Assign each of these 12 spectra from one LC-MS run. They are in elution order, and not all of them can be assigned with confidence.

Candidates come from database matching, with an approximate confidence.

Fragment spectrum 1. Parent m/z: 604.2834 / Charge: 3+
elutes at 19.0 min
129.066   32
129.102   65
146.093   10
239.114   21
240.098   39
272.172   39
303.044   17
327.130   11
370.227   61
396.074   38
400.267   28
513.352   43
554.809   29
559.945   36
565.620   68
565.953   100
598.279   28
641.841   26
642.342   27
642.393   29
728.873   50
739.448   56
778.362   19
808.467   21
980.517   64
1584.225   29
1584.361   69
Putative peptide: QQSSSSKGDS[Phospho]PELKPR (99%)
Modified residues: phosphorylation on S10 | Theoretical neutral mass: 1809.8258 Da
Assignments:
b2-H2O: 239.114
b2-NH3: 240.098
y2: 272.172
b3-NH3: 327.130
y6^2: 370.227
y3: 400.267
y4: 513.352
y10-H3PO4^2: 554.809
p-H2O^3: 598.279
y12-H3PO4^2: 641.841
y12-H3PO4^2 M+1: 642.342
y5: 642.393
y14-H3PO4^2: 728.873
y6: 739.448
y7-H3PO4: 808.467
y9-H3PO4: 980.517

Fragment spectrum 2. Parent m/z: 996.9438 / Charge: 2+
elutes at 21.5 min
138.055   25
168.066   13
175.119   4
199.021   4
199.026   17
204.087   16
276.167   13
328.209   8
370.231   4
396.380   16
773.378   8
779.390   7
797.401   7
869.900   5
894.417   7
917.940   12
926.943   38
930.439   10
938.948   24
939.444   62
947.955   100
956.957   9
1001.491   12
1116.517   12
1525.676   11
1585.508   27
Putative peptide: GRRPS[Phospho]QDDVEAAPEETR (90%)
Modified residues: phosphorylation on S5 | Theoretical neutral mass: 1991.8698 Da
Assignments:
y1: 175.119
y2: 276.167
b3: 370.231
y7: 773.378
b7-H3PO4: 779.390
b8-H3PO4: 894.417
p-H3PO4^2: 947.955
y9: 1001.491
y10: 1116.517
y14-H3PO4: 1525.676

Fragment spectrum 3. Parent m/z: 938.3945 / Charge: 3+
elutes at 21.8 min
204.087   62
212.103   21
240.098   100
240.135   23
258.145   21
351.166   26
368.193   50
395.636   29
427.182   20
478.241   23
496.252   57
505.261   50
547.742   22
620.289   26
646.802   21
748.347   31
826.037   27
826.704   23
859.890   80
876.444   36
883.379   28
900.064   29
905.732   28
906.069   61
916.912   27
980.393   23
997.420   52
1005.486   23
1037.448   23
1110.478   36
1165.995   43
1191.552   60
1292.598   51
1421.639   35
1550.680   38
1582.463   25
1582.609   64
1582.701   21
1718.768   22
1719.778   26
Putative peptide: [Acetyl]-S[Phospho]QKQEEENPAEETGEEKQDTQEK (99%)
Modified residues: acetylation on the N-terminus and phosphorylation on S1 | Theoretical neutral mass: 2812.1560 Da
Assignments:
internal NP: 212.103
b2-H3PO4: 240.098
y2-H2O: 258.145
b3-H3PO4: 368.193
internal PAEE: 427.182
b4-H3PO4: 496.252
y4: 505.261
b9-H3PO4^2: 547.742
y5: 620.289
y11^2: 646.802
y6: 748.347
y21^3: 826.037
y15^2: 859.890
y7: 876.444
b7-H3PO4: 883.379
p-H3PO4^3: 905.732
p-H3PO4^3 M+1: 906.069
y16^2: 916.912
b8-H3PO4: 997.420
y8: 1005.486
y18-NH3^2: 1037.448
y19^2: 1110.478
y20-NH3^2: 1165.995
y10: 1191.552
y11: 1292.598
y12: 1421.639
y13: 1550.680
y15: 1718.768
y15 M+1: 1719.778

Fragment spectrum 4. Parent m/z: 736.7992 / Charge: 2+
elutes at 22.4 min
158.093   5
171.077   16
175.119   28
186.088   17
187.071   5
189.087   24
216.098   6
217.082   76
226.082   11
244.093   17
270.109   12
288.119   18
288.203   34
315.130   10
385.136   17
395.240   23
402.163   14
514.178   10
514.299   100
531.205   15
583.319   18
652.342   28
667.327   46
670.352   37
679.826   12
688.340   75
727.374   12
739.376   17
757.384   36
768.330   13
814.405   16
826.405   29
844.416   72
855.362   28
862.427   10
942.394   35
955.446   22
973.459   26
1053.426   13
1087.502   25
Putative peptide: TDANESSSS[Phospho]PEIR (98%)
Modified residues: phosphorylation on S9 | Theoretical neutral mass: 1471.5828 Da
Assignments:
y1-NH3: 158.093
y1: 175.119
internal AN: 186.088
internal DA: 187.071
a2: 189.087
internal NE-CO: 216.098
b2: 217.082
internal NE-H2O: 226.082
internal NE: 244.093
b3-H2O: 270.109
b3: 288.119
y2: 288.203
internal ANE: 315.130
b4-NH3: 385.136
b4: 402.163
b5-NH3: 514.178
y4: 514.299
b5: 531.205
y5-H3PO4: 583.319
y6-H3PO4: 670.352
y7-H3PO4: 757.384
y6: 768.330
y8-H3PO4: 844.416
y7: 855.362
y8: 942.394
y9-H3PO4: 973.459
y9-H2O: 1053.426
y10-H3PO4: 1087.502

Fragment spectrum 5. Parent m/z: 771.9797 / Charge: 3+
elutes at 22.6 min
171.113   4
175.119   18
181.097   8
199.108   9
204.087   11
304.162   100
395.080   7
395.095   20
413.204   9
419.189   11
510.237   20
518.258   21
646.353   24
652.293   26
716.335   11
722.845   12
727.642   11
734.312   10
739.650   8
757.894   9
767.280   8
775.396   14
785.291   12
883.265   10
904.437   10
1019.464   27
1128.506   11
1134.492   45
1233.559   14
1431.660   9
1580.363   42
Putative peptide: C[Carbamidomethyl]TSHS[Phospho]ETPTVDDEEKVDER (35%) or C[Carbamidomethyl]TSHSET[Phospho]PTVDDEEKVDER (25%) or C[Carbamidomethyl]TS[Phospho]HSETPTVDDEEKVDER (25%) or C[Carbamidomethyl]T[Phospho]SHSETPTVDDEEKVDER (10%)
Assignments, assuming the first:
internal TP-CO: 171.113
y1: 175.119
internal TP-H2O: 181.097
internal TP: 199.108
y2: 304.162
internal PTVD: 413.204
y3: 419.189
y8^2: 510.237
y4: 518.258
y5: 646.353
y12^2: 716.335
y6: 775.396
b7-H3PO4: 785.291
b7: 883.265
y7: 904.437
y8: 1019.464
y9: 1134.492
y10: 1233.559
y12: 1431.660

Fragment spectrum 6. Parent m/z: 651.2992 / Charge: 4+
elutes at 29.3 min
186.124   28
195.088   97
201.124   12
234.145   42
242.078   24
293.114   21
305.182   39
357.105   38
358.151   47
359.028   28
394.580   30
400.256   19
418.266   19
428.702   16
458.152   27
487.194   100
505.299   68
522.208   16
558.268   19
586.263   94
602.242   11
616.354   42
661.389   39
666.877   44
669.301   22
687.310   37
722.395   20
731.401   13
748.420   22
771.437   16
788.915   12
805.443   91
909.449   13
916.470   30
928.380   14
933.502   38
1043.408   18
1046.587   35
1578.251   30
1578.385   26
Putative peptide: GHYEVTGS[Phospho]DDETGKLQGSGVSLASK (99%)
Modified residues: phosphorylation on S8 | Theoretical neutral mass: 2601.1596 Da
Assignments:
internal GK: 186.124
b2: 195.088
y4-NH3^2: 201.124
y2: 234.145
internal YE: 293.114
y3: 305.182
b3: 358.151
y4-H2O: 400.256
y4: 418.266
b4: 487.194
y5: 505.299
b10-H3PO4^2: 522.208
a5: 558.268
b5: 586.263
y13^2: 616.354
y7: 661.389
y14^2: 666.877
b6-H2O: 669.301
b6: 687.310
y15-H2O^2: 722.395
y15^2: 731.401
y8: 748.420
y16^2: 788.915
y9: 805.443
y19-H3PO4^2: 909.449
y10-NH3: 916.470
b9-H3PO4: 928.380
y10: 933.502
b10-H3PO4: 1043.408
y11: 1046.587

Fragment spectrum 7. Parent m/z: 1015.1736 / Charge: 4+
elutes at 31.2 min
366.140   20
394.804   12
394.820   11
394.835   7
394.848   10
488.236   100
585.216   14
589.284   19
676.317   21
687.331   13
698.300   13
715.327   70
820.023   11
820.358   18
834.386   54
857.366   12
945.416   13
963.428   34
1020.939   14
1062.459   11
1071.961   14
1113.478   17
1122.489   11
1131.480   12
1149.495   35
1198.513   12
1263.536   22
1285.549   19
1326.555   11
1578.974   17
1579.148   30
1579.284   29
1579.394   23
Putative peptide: KDDENIPMETEETHLEET[Phospho]TESQQNGEEGTSTPEDK (35%) or KDDENIPMETEETHLEETTES[Phospho]QQNGEEGTSTPEDK (25%) or KDDENIPMET[Phospho]EETHLEETTESQQNGEEGTSTPEDK (10%) or KDDENIPMETEET[Phospho]HLEETTESQQNGEEGTSTPEDK (10%)
Assignments, assuming the first:
y4: 488.236
b5-NH3: 585.216
y5: 589.284
y6: 676.317
a6: 687.331
b6-NH3: 698.300
b6: 715.327
y8: 834.386
y9-H2O: 945.416
y9: 963.428
b17^2: 1020.939
b18-H3PO4^2: 1062.459
y11-H2O: 1131.480
y11: 1149.495
y12: 1263.536

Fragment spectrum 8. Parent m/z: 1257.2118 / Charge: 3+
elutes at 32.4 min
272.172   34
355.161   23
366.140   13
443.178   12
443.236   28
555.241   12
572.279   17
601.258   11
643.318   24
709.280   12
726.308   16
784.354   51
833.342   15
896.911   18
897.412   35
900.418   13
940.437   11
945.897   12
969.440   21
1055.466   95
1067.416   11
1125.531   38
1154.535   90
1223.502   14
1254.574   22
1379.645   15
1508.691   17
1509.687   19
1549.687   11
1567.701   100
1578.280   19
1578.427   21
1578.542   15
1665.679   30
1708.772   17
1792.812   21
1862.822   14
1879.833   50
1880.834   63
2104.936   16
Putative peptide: AEEDRPLEDVPQEAEGNPQPSEEGVS[Phospho]QEAEGNPR (99%)
Modified residues: phosphorylation on S26 | Theoretical neutral mass: 3768.6024 Da
Assignments:
y2: 272.172
internal PQE: 355.161
internal PSEE: 443.178
y4: 443.236
internal PQEAE: 555.241
y5: 572.279
b5: 601.258
y6: 643.318
y15-H3PO4^2: 784.354
y15^2: 833.342
y17-H3PO4^2: 896.911
y17-H3PO4^2 M+1: 897.412
y8: 900.418
b8: 940.437
y17^2: 945.897
y9-H3PO4: 969.440
b9: 1055.466
y9: 1067.416
y11-H3PO4: 1125.531
b10: 1154.535
y11: 1223.502
y12-H3PO4: 1254.574
b12: 1379.645
b13: 1508.691
b13 M+1: 1509.687
y15-H3PO4: 1567.701
y15: 1665.679
b15: 1708.772
y17-H3PO4: 1792.812
b17: 1879.833
b17 M+1: 1880.834
b19: 2104.936

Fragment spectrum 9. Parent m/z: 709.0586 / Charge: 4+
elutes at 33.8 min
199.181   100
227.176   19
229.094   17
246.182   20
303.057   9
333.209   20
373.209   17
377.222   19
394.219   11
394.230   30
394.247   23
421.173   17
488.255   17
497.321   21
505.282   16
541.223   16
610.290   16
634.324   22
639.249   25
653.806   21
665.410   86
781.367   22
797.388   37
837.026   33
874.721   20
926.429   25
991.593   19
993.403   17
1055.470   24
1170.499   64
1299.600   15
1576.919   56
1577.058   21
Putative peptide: LLDDRHDS[Phospho]GLDSMKDEEYEQMVK (90%) or LLDDRHDSGLDS[Phospho]MKDEEYEQMVK (10%)
Modified residues: phosphorylation on S8 | Theoretical neutral mass: 2832.1983 Da
Assignments, assuming the first:
a2: 199.181
b2: 227.176
y2: 246.182
y3: 377.222
internal YEQ: 421.173
y4-NH3: 488.255
y4: 505.282
b11-H3PO4^2: 610.290
y5: 634.324
b12-H3PO4^2: 653.806
y6: 797.388
y7: 926.429
y8: 1055.470
y9: 1170.499

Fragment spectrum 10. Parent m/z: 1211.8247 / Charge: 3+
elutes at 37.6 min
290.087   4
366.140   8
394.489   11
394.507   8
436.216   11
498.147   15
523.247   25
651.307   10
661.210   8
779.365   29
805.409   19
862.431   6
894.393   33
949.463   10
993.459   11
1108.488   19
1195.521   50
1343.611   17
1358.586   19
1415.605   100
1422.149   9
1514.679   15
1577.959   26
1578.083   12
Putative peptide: KATEDFLGSSSGYSS[Phospho]EDDYVGYSDVDQQSSSSR (40%) or KATEDFLGSSSGYS[Phospho]SEDDYVGYSDVDQQSSSSR (30%) or KATEDFLGSS[Phospho]SGYSSEDDYVGYSDVDQQSSSSR (10%) or KATEDFLGSSS[Phospho]GYSSEDDYVGYSDVDQQSSSSR (5%)
Assignments, assuming the first:
y4: 436.216
y5: 523.247
y6: 651.307
y7: 779.365
b7: 805.409
b8: 862.431
y8: 894.393
b9: 949.463
y9: 993.459
y10: 1108.488
y11: 1195.521
b13: 1343.611
y12: 1358.586
y13: 1415.605
y14: 1514.679

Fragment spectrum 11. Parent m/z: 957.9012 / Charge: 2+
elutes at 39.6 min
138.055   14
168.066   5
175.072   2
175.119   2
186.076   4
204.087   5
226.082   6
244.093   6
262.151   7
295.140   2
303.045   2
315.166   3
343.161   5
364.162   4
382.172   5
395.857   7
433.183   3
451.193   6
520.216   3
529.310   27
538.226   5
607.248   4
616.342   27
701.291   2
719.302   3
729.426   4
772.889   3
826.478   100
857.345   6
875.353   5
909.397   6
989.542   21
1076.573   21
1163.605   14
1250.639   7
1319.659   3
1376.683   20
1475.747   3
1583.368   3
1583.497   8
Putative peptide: SSS[Phospho]VGS[Phospho]SSSYPISPAVSR (85%) or SS[Phospho]SVGS[Phospho]SSSYPISPAVSR (5%) or S[Phospho]SSVGS[Phospho]SSSYPISPAVSR (5%)
Modified residues: phosphorylation on S3 and phosphorylation on S6 | Theoretical neutral mass: 1913.7809 Da
Assignments, assuming the first:
b2: 175.072
y1: 175.119
b3-H3PO4: 244.093
y2: 262.151
b4-H3PO4: 343.161
y5: 529.310
y6: 616.342
y7: 729.426
y8: 826.478
y9: 989.542
y10: 1076.573
y11: 1163.605
y12: 1250.639
y13-H3PO4: 1319.659
y14-H3PO4: 1376.683
y15-H3PO4: 1475.747

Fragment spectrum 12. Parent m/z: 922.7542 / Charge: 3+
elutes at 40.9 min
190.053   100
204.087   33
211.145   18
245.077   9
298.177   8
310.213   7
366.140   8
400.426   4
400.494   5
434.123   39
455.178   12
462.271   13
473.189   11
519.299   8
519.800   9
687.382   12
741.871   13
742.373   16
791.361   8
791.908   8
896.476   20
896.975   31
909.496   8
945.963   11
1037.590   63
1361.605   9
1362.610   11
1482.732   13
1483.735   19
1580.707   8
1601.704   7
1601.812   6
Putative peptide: [Acetyl]-M[Oxidation]EDLDQSPLVSSSDS[Phospho]PPRPQPAFK (60%) or [Acetyl]-M[Oxidation]EDLDQSPLVSSS[Phospho]DSPPRPQPAFK (15%) or [Acetyl]-M[Oxidation]EDLDQSPLVSS[Phospho]SDSPPRPQPAFK (10%) or [Acetyl]-M[Oxidation]EDLDQSPLVS[Phospho]SSDSPPRPQPAFK (5%)
Assignments, assuming the first:
b1: 190.053
internal PL: 211.145
internal ED: 245.077
internal SPL: 298.177
internal PLV: 310.213
b3: 434.123
y4: 462.271
internal EDLD: 473.189
y9^2: 519.299
y9^2 M+1: 519.800
y6: 687.382
y14-H3PO4^2: 741.871
y14-H3PO4^2 M+1: 742.373
y17-H3PO4^2: 896.476
y17-H3PO4^2 M+1: 896.975
y9: 1037.590
y14-H3PO4: 1482.732
y14-H3PO4 M+1: 1483.735
y14: 1580.707

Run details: Source organism: Homo sapiens. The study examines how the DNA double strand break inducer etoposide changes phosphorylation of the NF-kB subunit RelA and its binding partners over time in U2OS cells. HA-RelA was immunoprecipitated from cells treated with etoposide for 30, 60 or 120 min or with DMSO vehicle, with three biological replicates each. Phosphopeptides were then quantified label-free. Conditions of this sample: strain: U2OS; material: cells; genotype: stable HA-RelA expression; treatment: etoposide; dose: 50 µM; time: 30 min; medium: DMEM with 10% FBS; extract: anti-HA RelA immunoprecipitation, TiO2 phosphopeptide enrichment. The peptides come from proteins digested with trypsin. Acquisition details: instrument Q Exactive HF, fragmentation HCD.